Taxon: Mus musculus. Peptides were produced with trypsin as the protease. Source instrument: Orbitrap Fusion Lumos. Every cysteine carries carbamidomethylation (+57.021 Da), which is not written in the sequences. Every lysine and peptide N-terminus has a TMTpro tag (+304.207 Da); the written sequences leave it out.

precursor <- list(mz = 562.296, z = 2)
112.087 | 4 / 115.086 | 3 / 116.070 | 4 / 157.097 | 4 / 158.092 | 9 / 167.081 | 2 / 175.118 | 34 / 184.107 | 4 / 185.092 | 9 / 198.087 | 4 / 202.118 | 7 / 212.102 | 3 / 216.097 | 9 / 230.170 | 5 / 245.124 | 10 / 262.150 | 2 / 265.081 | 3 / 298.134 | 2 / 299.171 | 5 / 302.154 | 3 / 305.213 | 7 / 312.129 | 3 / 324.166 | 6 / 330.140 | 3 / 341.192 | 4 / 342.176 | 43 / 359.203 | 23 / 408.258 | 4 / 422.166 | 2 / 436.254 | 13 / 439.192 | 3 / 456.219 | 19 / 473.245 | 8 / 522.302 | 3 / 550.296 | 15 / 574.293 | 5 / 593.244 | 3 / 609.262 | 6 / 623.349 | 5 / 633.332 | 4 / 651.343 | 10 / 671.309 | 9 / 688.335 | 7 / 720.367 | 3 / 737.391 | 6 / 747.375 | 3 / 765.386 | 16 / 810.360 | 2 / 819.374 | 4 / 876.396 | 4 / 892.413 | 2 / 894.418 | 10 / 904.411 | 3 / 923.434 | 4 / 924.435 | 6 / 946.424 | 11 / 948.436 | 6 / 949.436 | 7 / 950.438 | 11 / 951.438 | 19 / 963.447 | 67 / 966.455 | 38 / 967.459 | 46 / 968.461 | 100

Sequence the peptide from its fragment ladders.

With a charge of 2+, the precursor at m/z 562.296 amounts to 1122.577 Da as a neutral molecule.

From a start of water plus a proton (19.018), the y ions read from the C-terminal end:
y1 175.118: +156.100 = R
y2 262.150: +87.032 = S
y3 359.203: +97.053 = P
y4 473.245: +114.042 = N
y5 574.293: +101.048 = T
y6 688.335: +114.042 = N
Step from the last y ion to MH+: 435.25 = M with the terminal +304.21

b ladder as read from the N-terminus, with a proton (1.007) as the base:
b1 436.254: +435.247 = M with the terminal +304.21
b2 550.296: +114.042 = N
b3 651.343: +101.047 = T
b4 765.386: +114.043 = N
The whole peptide (MH+ - H2O) lies 340.19 above the last b ion, matching an unread stretch

With a calculated mass of 1122.578 Da, MNTNPSR is the matched peptide.

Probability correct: 99%
Explained peaks: y1+ 175.118; y2+ 262.150; y3+ 359.203; y4+ 473.245; y5+ 574.293; y6+ 688.335; b1+ 436.254; b2+ 550.296; b3+ 651.343; b4+ 765.386; y1-NH3+ 158.092; y2-NH3+ 245.124; y3-H2O+ 341.192; y3-NH3+ 342.176; y4-NH3+ 456.219; y6-NH3+ 671.309; b3-H2O+ 633.332; b4-H2O+ 747.375; a1+ 408.258; a2+ 522.302; a3+ 623.349; a4+ 737.391; int. NTN-H2O 312.129; int. NTN 330.140; imm(R-NH3) 112.087; tag ion 305.213